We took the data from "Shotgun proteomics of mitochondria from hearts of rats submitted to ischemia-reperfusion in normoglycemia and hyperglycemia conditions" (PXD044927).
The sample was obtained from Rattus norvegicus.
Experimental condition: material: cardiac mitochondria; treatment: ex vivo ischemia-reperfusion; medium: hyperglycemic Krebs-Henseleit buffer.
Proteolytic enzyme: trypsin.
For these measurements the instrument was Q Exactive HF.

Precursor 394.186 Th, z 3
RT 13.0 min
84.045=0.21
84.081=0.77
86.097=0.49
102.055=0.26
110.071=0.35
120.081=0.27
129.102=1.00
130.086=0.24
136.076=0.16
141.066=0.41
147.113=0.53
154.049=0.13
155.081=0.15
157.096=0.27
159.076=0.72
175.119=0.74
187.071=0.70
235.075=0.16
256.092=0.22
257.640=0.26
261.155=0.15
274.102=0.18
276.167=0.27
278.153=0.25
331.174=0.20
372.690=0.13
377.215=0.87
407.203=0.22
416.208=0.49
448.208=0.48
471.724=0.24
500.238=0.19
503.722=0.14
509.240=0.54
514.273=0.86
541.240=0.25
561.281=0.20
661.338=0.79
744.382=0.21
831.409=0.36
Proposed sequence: VGESM(+15.99)FHTTR
Estimated confidence: 0.99
Could also be: nothing close
PTMs: oxidation on M5
Matched intensity: 72%
Bond coverage: 8 of 9
Precursor neutral mass: 1179.536 Da
Peak identities:
129.102 a2
377.215 y3
514.273 y4
661.338 y5
175.119 y1
159.076 internal GE-28
187.071 internal GE
509.240 y9-64^2
416.208 y7-64^2
448.208 y7^2
831.409 y7-64
110.071 H immonium
276.167 y2
120.081 F immonium
157.096 b2
102.055 E immonium
257.640 y4^2
541.240 y9^2
256.092 internal GES-18
744.382 y6-64
84.045 E-18 immonium
331.174 y5^2
274.102 internal GES
235.075 internal SM(+15.99)
503.722 b9^2